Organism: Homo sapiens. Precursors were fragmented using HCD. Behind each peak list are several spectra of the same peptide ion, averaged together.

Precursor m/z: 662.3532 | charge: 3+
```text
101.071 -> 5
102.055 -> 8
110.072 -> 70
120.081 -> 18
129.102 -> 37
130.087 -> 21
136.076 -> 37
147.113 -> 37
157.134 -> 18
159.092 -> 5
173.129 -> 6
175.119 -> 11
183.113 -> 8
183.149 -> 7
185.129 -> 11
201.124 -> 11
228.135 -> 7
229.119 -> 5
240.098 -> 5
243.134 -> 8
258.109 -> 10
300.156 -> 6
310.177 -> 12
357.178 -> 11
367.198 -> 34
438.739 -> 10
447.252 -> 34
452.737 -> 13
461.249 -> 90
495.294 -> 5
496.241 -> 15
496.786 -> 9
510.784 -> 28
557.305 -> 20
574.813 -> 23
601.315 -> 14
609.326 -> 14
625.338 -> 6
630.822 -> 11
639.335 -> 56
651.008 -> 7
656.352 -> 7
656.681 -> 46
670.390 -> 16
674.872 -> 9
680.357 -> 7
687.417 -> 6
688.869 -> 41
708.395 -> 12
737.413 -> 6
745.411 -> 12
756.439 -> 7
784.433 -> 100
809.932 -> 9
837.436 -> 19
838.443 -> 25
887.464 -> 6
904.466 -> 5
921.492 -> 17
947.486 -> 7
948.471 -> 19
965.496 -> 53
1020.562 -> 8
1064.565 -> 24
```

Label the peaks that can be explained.
y1 +K = 147.11, y2 +Y = 310.18, y3 +G = 367.20, y4 +E = 496.24, y5 +L = 609.33, y6 +V = 708.40, y7 +E = 837.44, y8 +Q = 965.50, y9 +V = 1064.57, y10^2 +H = 601.32, b5 = 557.31, b6 +L = 670.39, b7 +N = 784.43, b8 +H = 921.49, b8^2 = 461.25, b9 +V = 1020.56, b9^2 = 510.78, b10^2 +Q = 574.81, b11^2 +E = 639.34, b12^2 +V = 688.87, b13^2 +L = 745.41, b14^2 +E = 809.93, b15^2 +G = 838.44, y1-H2O = 129.10, y1-NH3 = 130.09, y8-H2O = 947.49, y8-NH3 = 948.47, b8-NH3 = 904.47, b8-NH3^2 = 452.74, b11-NH3^2 = 630.82, b12-NH3^2 = 680.36, a7 = 756.44, precursor-H2O^3 = 656.35, precursor-NH3^3 = 656.68, int(LA-CO) = 157.13, int(LA) = 185.13, int(EV-CO) = 201.12, int(LN) = 228.14, int(EV) = 229.12, int(QE-H2O) = 240.10, int(EL) = 243.13, int(QE) = 258.11, int(LEG) = 300.16, int(ELN) = 357.18, Q immonium = 101.07, E immonium = 102.06, H immonium = 110.07, Y immonium = 136.08

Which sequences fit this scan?
RLASELNHVQEVLEGYK
Estimated confidence: 99%

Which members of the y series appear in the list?
y1, y2, y3, y4, y5, y6, y7, y8, y9 and y10.